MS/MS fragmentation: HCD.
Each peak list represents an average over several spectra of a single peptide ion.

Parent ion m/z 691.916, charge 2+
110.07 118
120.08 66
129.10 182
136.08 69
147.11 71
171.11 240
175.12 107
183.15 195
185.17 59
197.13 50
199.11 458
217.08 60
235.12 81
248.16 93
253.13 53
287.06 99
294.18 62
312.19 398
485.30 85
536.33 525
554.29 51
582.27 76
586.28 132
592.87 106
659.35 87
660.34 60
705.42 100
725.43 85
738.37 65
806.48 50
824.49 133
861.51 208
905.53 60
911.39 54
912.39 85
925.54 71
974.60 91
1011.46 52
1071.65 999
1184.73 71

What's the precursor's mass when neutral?
Evaluating 2 × (m/z − 1.00728) gives 1381.817 Da.

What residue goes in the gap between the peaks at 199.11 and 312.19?
The interval measures 113.08 and matches leucine or isoleucine (L/I), residue mass 113.08.

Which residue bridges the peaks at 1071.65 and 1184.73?
The spacing comes out at 113.08. That corresponds to leucine or isoleucine (L/I), residue mass 113.08.

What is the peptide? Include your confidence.
  TPIPLGVTEKVTK: 0.99

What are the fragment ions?
y1-H2O = 129.10, y1 = 147.11, a2 = 171.11, b2 = 199.11, y2 = 248.16, b3-H2O = 294.18, b3 = 312.19, y10++ = 536.33, y11++ = 592.87, y6 = 705.42, y8 = 861.51, y9 = 974.60, y10 = 1071.65, y11 = 1184.73